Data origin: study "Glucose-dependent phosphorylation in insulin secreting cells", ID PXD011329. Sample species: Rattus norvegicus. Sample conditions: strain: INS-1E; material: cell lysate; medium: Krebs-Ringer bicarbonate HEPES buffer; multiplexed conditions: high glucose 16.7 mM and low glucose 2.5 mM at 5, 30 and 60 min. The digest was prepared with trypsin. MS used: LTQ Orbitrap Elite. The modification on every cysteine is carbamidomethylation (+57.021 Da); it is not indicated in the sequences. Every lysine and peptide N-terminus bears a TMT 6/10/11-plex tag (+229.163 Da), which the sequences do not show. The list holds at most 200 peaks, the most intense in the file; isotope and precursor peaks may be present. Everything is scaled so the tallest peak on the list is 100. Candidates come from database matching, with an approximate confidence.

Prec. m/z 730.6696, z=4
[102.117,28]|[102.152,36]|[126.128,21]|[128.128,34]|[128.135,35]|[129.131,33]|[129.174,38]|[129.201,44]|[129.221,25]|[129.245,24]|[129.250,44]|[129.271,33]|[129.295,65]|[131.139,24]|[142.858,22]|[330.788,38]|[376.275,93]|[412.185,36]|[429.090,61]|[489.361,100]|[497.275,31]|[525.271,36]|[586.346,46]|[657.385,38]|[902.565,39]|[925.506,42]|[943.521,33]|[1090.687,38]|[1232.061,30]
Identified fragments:
y1 +K: 376.275
y2 +I: 489.361
y6: 902.565
b4: 586.346
b5 +A: 657.385
b8 +QAS: 943.521
b8-H2O: 925.506
PGAGE internal: 412.185
PGAGEI internal: 525.271
reporter: 126.128
reporter: 128.128
reporter: 128.135
reporter: 129.131
reporter: 131.139
Possible peptides:
1. GIEGAQASPLIPGAGEIINADNIIK (prob. 0.90)
PTMs: only the fixed ones | Theoretical neutral mass: 2918.6483 Da | Mass error: +0.4 ppm | Bond coverage: 6 of 24 | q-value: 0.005 | Species: Rattus norvegicus